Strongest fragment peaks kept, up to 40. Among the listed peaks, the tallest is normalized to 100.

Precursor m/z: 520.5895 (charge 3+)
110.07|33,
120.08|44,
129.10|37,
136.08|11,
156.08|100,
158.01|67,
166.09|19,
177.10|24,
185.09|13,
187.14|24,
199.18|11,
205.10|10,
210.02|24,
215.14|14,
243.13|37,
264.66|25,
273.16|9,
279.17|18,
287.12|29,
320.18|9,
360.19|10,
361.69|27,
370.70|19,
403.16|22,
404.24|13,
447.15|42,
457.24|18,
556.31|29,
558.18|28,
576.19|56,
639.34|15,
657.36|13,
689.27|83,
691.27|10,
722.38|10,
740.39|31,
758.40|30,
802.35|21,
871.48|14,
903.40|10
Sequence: SGKSPVTTLLEC(cam)MH (99%)
Molecular formula: C65H110N18O22S2; Calculated mass: 1558.7483 Da; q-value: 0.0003; Organism: Homo sapiens; Termini: one end was not made by the enzyme; Order not shown by the fragments: S1-K3
Labelled peaks: 156.08: y1; 287.12: y2; 447.15: y3; 576.19: y4; 689.27: y5; 802.35: y6; 903.40: y7; 273.16: b3; 360.19: b4; 457.24: b5; 556.31: b6; 657.36: b7; 758.40: b8; 871.48: b9; 558.18: y4-H2O; 639.34: b7-H2O; 320.18: b7-H2O²⁺; 740.39: b8-H2O; 370.70: b8-H2O²⁺; 185.09: SP internal; 187.14: TL-CO internal; 215.14: TL internal; 243.13: LE internal; 403.16: LEC(cam) internal; 110.07: imm(H)

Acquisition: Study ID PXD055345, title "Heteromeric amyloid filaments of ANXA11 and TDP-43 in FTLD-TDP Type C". This one is from Homo sapiens. Enzyme used for proteolysis: chymotrypsin. Measured on Q Exactive Plus (HCD).